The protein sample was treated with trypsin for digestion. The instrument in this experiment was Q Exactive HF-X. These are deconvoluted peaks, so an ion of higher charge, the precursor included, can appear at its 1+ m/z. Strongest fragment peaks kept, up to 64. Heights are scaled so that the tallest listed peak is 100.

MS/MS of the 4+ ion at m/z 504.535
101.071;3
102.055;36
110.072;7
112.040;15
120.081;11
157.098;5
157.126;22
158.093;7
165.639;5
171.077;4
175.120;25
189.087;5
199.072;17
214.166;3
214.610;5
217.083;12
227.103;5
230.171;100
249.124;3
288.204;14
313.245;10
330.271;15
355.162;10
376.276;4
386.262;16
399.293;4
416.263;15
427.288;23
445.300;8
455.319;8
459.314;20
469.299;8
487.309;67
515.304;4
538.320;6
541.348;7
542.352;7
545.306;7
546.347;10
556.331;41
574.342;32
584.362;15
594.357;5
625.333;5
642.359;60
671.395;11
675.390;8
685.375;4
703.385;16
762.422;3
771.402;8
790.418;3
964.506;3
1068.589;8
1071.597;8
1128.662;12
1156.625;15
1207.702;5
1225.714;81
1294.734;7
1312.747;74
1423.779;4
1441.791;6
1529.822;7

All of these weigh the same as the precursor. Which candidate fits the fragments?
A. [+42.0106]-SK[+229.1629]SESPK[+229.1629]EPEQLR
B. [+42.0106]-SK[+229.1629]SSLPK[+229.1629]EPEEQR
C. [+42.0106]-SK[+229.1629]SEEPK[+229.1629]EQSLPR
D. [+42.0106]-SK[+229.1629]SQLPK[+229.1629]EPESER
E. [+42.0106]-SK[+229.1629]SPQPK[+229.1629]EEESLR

Choice A, [+42.0106]-SK[+229.1629]SESPK[+229.1629]EPEQLR. b and y ions matched to peaks: 14 for A, 4 for B, 6 for C, 4 for D and 6 for E.

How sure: near certain
Explained peaks: imm. Q (101.071); a1 (102.055); y1-NH3 (158.093); y1 (175.120); int. SE-CO (189.087); int. SE-H2O (199.072); int. SE (217.083); int. EP (227.103); tag ion (230.171); y2 (288.204); int. PEQ (355.162); y3 (416.263); int. K[+229.1629]S-H2O (427.288); int. K[+229.1629]S (445.300); int. PK[+229.1629] (455.319); a2 (459.314); b2-H2O (469.299); b2 (487.309); int. SPK[+229.1629] (542.352); y4 (545.306); a3 (546.347); b3-H2O (556.331); b3 (574.342); int. PK[+229.1629]E (584.362); y5-NH3 (625.333); y5 (642.359); int. ESPK[+229.1629] (671.395); a4 (675.390); b4-H2O (685.375); b4 (703.385); a5 (762.422); y6 (771.402); b5 (790.418); y7 (1128.662); y8-H2O (1207.702); y8 (1225.714); y9-H2O (1294.734); y9 (1312.747); y10-H2O (1423.779); y10 (1441.791)